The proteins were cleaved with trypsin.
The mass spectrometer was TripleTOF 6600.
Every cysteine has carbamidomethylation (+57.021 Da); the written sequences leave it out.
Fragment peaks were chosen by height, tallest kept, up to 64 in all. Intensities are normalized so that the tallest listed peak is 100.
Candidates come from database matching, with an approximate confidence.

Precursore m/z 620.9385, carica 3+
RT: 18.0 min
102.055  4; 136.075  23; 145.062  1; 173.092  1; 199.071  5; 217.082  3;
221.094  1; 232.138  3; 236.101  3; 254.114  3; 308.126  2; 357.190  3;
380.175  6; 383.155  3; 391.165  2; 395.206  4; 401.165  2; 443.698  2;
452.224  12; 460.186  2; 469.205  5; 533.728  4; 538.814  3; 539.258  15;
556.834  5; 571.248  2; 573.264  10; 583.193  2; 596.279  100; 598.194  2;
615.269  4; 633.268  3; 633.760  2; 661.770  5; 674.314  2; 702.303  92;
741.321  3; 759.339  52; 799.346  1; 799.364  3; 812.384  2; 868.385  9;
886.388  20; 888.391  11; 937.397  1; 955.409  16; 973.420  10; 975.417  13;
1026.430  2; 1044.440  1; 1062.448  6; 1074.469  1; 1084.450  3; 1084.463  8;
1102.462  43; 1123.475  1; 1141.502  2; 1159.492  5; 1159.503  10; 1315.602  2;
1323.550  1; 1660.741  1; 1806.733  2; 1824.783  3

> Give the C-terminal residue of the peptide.
Arginine, R.

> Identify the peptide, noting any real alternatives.
RAETDEPSSEYGSGYGR, probability 99%

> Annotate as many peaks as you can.
  102.055 Imm-E
  136.075 Imm-Y
  145.062 internal-GS
  199.071 internal-TD-H2O
  217.082 internal-TD
  221.094 internal-YG
  232.138 y2
  308.126 internal-YGS
  357.190 b3
  380.175 y7++
  395.206 y3
  401.165 internal-EPSS
  443.698 b8++
  452.224 y4
  539.258 y5
  571.248 y11-H2O++
  573.264 b5
  596.279 y6
  615.269 parent-NH3+++
  633.268 b11++
  661.770 b12++
  674.314 a6
  702.303 b6
  741.321 y7-H2O
  759.339 y7
  799.364 b7
  868.385 b8-H2O
  886.388 b8
  888.391 y8
  955.409 b9-H2O
  973.420 b9
  975.417 y9
  1044.440 y10-H2O
  1062.448 y10
  1074.469 a10
  1084.450 b10-H2O
  1102.462 b10
  1141.502 y11-H2O
  1159.503 y11

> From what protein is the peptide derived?
Uncharacterized protein (CEY00_Acc02330, A0A2R6RYM7), residues 242 to 258.

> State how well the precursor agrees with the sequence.
Expected m/z 620.9380; deviation +0.8 ppm.

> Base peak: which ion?
The annotation at m/z 596.279 is y6, which stands for the last 6 residues (GSGYGR), charge 1+.